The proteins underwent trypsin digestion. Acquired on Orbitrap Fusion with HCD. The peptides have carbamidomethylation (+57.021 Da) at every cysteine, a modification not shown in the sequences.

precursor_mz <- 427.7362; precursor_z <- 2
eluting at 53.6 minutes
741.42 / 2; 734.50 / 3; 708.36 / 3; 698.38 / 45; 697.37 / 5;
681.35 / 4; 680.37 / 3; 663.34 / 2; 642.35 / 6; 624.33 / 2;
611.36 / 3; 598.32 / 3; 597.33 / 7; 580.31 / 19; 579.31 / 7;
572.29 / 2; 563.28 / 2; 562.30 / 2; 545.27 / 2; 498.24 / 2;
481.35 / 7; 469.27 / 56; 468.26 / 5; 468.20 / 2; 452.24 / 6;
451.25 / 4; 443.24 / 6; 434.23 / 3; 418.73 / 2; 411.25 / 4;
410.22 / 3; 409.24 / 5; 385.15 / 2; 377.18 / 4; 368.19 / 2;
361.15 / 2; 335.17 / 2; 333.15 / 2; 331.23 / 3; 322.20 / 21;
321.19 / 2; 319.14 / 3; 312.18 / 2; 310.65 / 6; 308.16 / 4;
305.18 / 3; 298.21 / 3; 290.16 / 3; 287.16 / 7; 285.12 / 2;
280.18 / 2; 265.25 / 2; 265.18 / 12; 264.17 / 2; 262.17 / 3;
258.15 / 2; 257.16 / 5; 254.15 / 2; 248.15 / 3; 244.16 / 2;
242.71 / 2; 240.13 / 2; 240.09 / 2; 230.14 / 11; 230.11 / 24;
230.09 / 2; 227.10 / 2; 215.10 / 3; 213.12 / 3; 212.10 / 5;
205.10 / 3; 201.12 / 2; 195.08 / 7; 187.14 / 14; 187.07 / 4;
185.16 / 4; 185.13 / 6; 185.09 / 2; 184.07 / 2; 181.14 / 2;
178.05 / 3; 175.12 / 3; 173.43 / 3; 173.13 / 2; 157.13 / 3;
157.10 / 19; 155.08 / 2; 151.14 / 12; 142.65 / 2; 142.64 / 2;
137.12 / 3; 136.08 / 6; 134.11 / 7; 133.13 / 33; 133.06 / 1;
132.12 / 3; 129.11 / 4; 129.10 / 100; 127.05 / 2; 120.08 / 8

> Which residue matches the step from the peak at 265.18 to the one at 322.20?
The peaks are 57.02 apart, matching glycine (G) with residue mass 57.02.

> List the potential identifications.
GVTQFGNK(+4.03)
Match confidence: 99%

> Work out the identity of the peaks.
a2 = 129.10, y4 = 469.27, y6 = 698.38, y1-H2O = 133.13, internal TQ = 230.11, y3 = 322.20, y5-NH3 = 580.31, b2 = 157.10, y2 = 265.18, y1 = 151.14, immonium F = 120.08, y5 = 597.33, y1-NH3 = 134.11, y4-NH3 = 452.24, internal TQ-H2O = 212.10, y6-NH3 = 681.35, internal TQF = 377.18, internal FGN = 319.14, internal FG = 205.10, y6-H2O = 680.37, y2-NH3 = 248.15, y3-NH3 = 305.18, b3-H2O = 240.13, precursor-H2O^2+ = 418.73, internal VT = 201.12, internal VT-CO = 173.13, b4-H2O = 368.19, b6-H2O = 572.29, internal QFG = 333.15, b3 = 258.15

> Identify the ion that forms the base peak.
m/z 129.10: a2, the first 2 residues (GV), charge 1+, minus CO.

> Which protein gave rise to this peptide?
Cleavage and polyadenylation specificity factor subunit 5 (NUDT21, O43809), residues 16 to 23.

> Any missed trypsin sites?
There are none.

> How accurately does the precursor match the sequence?
-2.0 ppm, based on a calculated m/z of 427.7371.